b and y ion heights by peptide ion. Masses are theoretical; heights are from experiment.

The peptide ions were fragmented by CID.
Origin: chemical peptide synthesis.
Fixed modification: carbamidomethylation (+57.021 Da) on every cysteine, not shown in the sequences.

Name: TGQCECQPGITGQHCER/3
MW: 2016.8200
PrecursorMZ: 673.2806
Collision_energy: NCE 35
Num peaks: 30
287.14 6 b3
301.13 3 y4(2+)
304.16 4 y2
393.67 6 y6(2+)
444.19 17 y7(2+)
447.17 5 b4
464.19 4 y3
500.74 6 y8(2+)
529.25 4 y9(2+)
576.21 16 b5
577.77 64 y10(2+)
601.25 7 y4
641.80 11 y11(2+)
721.82 40 y12(2+)
729.31 3 y5
736.24 3 b6
777.82 14 b14(2+)
786.33 43 y6
857.84 14 b15(2+)
864.30 8 b7
866.35 100 y14(2+)
887.38 12 y7
922.36 10 b16(2+)
930.38 6 y15(2+)
958.89 2 y16(2+)
961.35 1 b8
1000.46 3 y8
1018.37 3 b9
1131.46 5 b10
1154.54 8 y10

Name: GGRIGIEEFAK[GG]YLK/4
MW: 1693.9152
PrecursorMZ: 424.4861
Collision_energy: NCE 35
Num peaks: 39
136.08 4 b3(2+)
147.11 18 y1
192.62 1 b4(2+)
212.13 4 y3(2+)
221.13 3 b5(2+)
260.20 17 y2
271.15 8 b3
277.67 37 b6(2+)
295.17 5 y6(3+)
333.20 38 y4(2+)
338.19 2 y7(3+)
342.20 33 b7(2+)
368.72 25 y5(2+)
381.20 18 y8(3+)
384.24 20 b4
406.72 33 b8(2+)
424.89 1 b11(3+)
437.90 1 y10(3+)
441.26 31 b5
442.26 61 y6(2+)
475.60 2 y11(3+)
479.25 8 b12(3+)
480.25 17 b9(2+)
506.78 31 y7(2+)
515.77 12 b10(2+)
516.94 6 b13(3+)
527.63 100 y12(3+)
546.64 19 y13(3+)
554.34 39 b6
571.30 55 y8(2+)
627.84 11 y9(2+)
636.84 6 b11(2+)
656.35 7 y10(2+)
665.40 16 y4
683.38 41 b7
718.37 14 b12(2+)
736.44 8 y5
812.43 4 b8
883.50 3 y6

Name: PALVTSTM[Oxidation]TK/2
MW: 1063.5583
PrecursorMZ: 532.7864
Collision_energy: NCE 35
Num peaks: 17
169.10 17 b2
248.16 1 y2
282.18 37 b3
381.25 28 b4
395.20 2 y3
448.74 1 y8(2+)
482.30 10 b5
484.26 2 y9(2+)
496.24 9 y4
569.33 2 b6
583.28 25 y5
684.32 100 y6
783.39 51 y7
817.41 1 b8
896.48 48 y8
918.46 2 b9
967.51 10 y9

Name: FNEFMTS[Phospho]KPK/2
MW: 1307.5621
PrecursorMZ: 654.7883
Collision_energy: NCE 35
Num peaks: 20
244.17 36 y2
262.12 55 b2
372.26 24 y3
386.18 6 y6(2+)
391.16 40 b3
459.71 11 y7(2+)
524.23 100 y8(2+)
533.21 22 b8(2+)
538.23 37 b4
539.26 45 y4
581.25 41 y9(2+)
640.31 52 y5
669.27 21 b5
770.32 18 b6
771.35 42 y6
918.42 56 y7
937.32 3 b7
1047.46 28 y8
1065.41 9 b8
1162.46 3 b9

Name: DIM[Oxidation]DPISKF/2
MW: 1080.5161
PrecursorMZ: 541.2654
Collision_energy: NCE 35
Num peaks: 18
166.09 13 y1
229.12 28 b2
294.18 30 y2
296.18 2 y5(2+)
376.15 43 b3
381.21 51 y3
427.21 62 y7(2+)
458.73 26 b8(2+)
483.75 32 y8(2+)
491.18 36 b4
494.30 8 y4
588.23 8 b5
591.35 47 y5
701.32 54 b6
706.38 100 y6
788.35 51 b7
853.41 84 y7
916.44 42 b8

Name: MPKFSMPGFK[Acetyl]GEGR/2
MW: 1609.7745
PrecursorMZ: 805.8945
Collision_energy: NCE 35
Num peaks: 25
232.14 1 y2
357.20 7 b3
418.20 3 y4
504.26 12 b4
510.75 2 y9(2+)
512.24 1 b9(2+)
588.31 4 y5
591.30 8 b5
625.81 2 b11(2+)
627.80 1 y11(2+)
691.85 100 y12(2+)
722.34 39 b6
735.38 2 y6
740.37 28 y13(2+)
792.40 5 y7
819.39 2 b7
876.41 2 b8
889.45 95 y8
1020.49 16 y9
1023.48 3 b9
1107.53 42 y10
1193.58 4 b10
1254.59 34 y11
1379.65 4 b12
1382.69 6 y12

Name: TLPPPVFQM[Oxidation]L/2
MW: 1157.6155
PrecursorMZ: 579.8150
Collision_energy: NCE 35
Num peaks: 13
215.14 31 b2
279.14 25 y2
407.20 100 y3
409.24 25 b4
506.30 12 b5
554.26 75 y4
605.37 50 b6
750.39 25 y6
752.43 38 b7
847.44 19 y7
880.49 25 b8
944.49 100 y8
1027.53 19 b9

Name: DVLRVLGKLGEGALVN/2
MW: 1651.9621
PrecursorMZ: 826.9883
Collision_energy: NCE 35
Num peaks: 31
328.19 1 b3
473.27 1 y5
484.29 16 b4
497.82 2 b9(2+)
526.33 1 b10(2+)
583.36 19 b5
585.35 1 y12(2+)
590.86 4 b11(2+)
602.31 1 y6
619.37 3 b12(2+)
654.89 6 b13(2+)
659.34 6 y7
663.40 2 y13(2+)
696.44 100 b6
711.43 15 b14(2+)
719.94 2 y14(2+)
753.46 29 b7
760.96 56 b15(2+)
769.47 31 y15(2+)
772.42 9 y8
881.56 38 b8
900.51 4 y9
957.54 10 y10
994.64 30 b9
1051.66 9 b10
1070.62 3 y11
1169.69 2 y12
1180.70 22 b11
1237.73 3 b12
1308.76 6 b13
1421.85 2 b14

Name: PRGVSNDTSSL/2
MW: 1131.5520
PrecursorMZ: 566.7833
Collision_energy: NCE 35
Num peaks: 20
219.13 44 y2
254.16 18 b2
306.17 35 y3
363.68 12 b7(2+)
407.21 26 y4
410.25 32 b4
414.20 26 b8(2+)
457.72 50 b9(2+)
497.28 18 b5
501.24 91 b10(2+)
518.26 15 y10(2+)
522.24 12 y5
611.33 26 b6
636.28 12 y6
723.32 18 y7
726.35 100 b7
827.40 68 b8
879.41 15 y9
914.43 65 b9
1001.46 18 b10